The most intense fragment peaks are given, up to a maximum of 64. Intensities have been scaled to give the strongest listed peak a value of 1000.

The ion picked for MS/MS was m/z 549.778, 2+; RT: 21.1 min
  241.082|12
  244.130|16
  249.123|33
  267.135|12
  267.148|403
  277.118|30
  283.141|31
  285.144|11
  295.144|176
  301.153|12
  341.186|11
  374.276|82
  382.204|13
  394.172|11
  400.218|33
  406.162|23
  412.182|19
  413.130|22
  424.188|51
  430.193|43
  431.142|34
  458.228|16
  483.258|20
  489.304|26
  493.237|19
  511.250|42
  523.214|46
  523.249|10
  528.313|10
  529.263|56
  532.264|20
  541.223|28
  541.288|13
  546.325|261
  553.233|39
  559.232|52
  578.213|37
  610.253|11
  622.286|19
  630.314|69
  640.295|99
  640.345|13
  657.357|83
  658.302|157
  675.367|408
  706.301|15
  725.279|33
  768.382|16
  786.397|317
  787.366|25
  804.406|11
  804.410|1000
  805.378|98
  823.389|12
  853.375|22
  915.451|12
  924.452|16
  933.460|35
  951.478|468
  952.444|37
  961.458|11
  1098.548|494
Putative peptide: FFEEGDKVK
P(correct): 0.99
Explained intensity: 80%; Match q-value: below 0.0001; Measured neutral mass: 1097.541 Da; Order not shown by the fragments: none
Annotation: 374.276: y3, 489.304: y4, 546.325: y5, 675.367: y6, 804.410: y7, 951.478: y8, 295.144: b2, 424.188: b3, 553.233: b4, 610.253: b5, 725.279: b6, 853.375: b7, 952.444: b8, 528.313: y5-H2O, 657.357: y6-H2O, 786.397: y7-H2O, 933.460: y8-H2O, 267.148: a2, 924.452: a8, 1098.548: precursor, 244.130: int. DK, 249.123: int. FE-CO, 277.118: int. FE, 301.153: int. GDK, 400.218: int. GDKV, 406.162: int. FEE, 430.193: int. EGDK, 431.142: int. EEGD

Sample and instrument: This one is from Caulobacter vibrioides NA1000. Sample conditions: strain: NA1000; material: whole cells. Digestion enzyme: trypsin. MS used: timsTOF Pro.